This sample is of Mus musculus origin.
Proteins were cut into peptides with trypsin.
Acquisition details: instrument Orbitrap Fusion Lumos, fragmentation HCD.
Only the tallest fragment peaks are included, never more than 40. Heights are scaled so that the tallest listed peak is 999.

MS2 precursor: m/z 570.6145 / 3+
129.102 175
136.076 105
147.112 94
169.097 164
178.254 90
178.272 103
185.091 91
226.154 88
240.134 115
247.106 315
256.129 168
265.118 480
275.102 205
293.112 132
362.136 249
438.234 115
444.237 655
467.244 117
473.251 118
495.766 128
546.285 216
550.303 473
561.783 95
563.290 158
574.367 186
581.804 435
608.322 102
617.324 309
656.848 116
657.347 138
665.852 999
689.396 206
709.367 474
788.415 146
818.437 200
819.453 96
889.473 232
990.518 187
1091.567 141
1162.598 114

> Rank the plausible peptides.
- EYSPAATTAEN(deam)GGGKKK | very strong, 99%

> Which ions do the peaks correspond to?
mz,ion
147.11,y1+
574.37,y6+
689.40,y7+
818.44,y8+
889.47,y9+
990.52,y10+
495.77,y10++
1091.57,y11+
546.29,y11++
1162.60,y12+
581.80,y12++
617.32,y13++
665.85,y14++
444.24,y14+++
709.37,y15++
293.11,b2+
129.10,y1-H2O+
608.32,y13-H2O++
656.85,y14-H2O++
275.10,b2-H2O+
362.14,b3-H2O+
265.12,a2+
169.10,int(PA)
185.09,int(SP)
240.13,int(PAA)
256.13,int(SPA)
136.08,Y immonium
657.35,y14-H2O++ isotope